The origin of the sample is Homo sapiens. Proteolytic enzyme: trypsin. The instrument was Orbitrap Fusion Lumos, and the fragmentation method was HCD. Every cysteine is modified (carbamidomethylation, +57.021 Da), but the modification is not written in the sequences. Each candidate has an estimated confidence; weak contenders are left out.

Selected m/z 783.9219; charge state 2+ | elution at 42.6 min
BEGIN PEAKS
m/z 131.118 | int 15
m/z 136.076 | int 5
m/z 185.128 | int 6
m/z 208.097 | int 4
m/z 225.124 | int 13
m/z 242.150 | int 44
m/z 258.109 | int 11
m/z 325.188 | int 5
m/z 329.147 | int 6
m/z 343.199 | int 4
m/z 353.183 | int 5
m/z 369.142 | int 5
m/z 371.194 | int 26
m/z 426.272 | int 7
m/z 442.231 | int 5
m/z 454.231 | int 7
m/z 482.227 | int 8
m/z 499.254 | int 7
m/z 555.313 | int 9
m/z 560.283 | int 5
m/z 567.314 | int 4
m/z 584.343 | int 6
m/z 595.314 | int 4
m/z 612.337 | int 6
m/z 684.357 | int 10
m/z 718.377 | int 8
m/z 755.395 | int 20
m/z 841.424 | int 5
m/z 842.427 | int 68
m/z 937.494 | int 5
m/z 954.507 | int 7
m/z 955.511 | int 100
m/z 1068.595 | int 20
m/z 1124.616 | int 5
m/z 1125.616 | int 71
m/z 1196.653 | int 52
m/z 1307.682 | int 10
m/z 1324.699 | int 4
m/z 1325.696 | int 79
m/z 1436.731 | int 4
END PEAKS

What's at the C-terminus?
Arginine, symbol R.

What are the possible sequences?
LQEAGILSAEELQR[Label:13C(6)15N(4)]
Confidence: very strong
Competing matches: none

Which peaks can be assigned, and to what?
y8 (955.51) | y12 (1325.70) | y10 (1125.62) | y7 (842.43) | y11 (1196.65) | b2 (242.15) | b3 (371.19) | y6 (755.40) | y9 (1068.60) | b2-NH3 (225.12) | internal QE (258.11) | y12-H2O (1307.68) | y5 (684.36) | y4 (555.31) | b5-NH3 (482.23) | y13-H2O²⁺ (718.38) | b5 (499.25) | y3 (426.27) | y1 (185.13) | a6 (584.34) | b6 (612.34) | internal QEA (329.15) | b3-H2O (353.18) | y8-H2O (937.49) | b4 (442.23) | a3 (343.20) | y13-NH3 (1436.73) | b6-NH3 (595.31)

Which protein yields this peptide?
Plectin (PLEC, Q15149), residues 2795 to 2808.

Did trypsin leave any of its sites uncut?
Zero.

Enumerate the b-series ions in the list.
b2, b3, b4, b5 and b6.

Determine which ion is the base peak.
The ion observed at m/z 955.511 is y8. It represents the last 8 residues (LSAEELQR), charge 1+.